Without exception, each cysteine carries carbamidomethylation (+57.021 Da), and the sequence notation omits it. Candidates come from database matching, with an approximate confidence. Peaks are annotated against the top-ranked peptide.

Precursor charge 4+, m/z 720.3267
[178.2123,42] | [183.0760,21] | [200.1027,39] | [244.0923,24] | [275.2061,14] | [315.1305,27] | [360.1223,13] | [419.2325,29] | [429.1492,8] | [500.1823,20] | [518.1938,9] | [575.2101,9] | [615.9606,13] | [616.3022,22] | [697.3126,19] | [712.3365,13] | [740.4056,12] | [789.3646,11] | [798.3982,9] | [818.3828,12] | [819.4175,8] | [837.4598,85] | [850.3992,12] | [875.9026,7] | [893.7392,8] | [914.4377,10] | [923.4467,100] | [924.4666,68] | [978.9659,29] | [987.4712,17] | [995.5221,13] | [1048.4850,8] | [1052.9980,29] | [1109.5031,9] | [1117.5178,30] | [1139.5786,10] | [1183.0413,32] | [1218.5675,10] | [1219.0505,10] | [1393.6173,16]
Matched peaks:
m/z 183.0760: b2-NH3
m/z 200.1027: b2
m/z 244.0923: int. QD
m/z 275.2061: y2
m/z 315.1305: b3
m/z 615.9606: y16³⁺
m/z 697.3126: y13²⁺
m/z 798.3982: int. PLK[+114.0429]SEE
m/z 818.3828: y14²⁺
m/z 819.4175: y7
m/z 893.7392: y24³⁺
m/z 914.4377: y16-H2O²⁺
m/z 923.4467: y16²⁺
m/z 978.9659: y17-NH3²⁺
m/z 987.4712: y17²⁺
m/z 1048.4850: y10
m/z 1052.9980: y18²⁺
m/z 1117.5178: y19²⁺
m/z 1183.0413: y20²⁺
m/z 1218.5675: y21²⁺
m/z 1393.6173: y13
Best match: AQDGAAMEMQPLK[+114.0429]SEEGGDGDEKDKK - 99%
Matched intensity: 54%
Backbone bonds with an ion: 13 of 25
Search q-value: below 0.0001
Protein's organism: Homo sapiens
Measured neutral mass: 2877.278 Da

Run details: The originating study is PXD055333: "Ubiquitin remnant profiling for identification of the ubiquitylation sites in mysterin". The biological source of the sample is Homo sapiens. Experimental condition: strain: HEK293T; material: cells; genotype: mysterin RING finger and RZ finger mutant (H4014N/H4509A) overexpression; extract: K-ε-GG ubiquitin remnant peptide enrichment. Protein digestion was performed with trypsin. Fragment spectra were generated by HCD and measured on Orbitrap Fusion Lumos.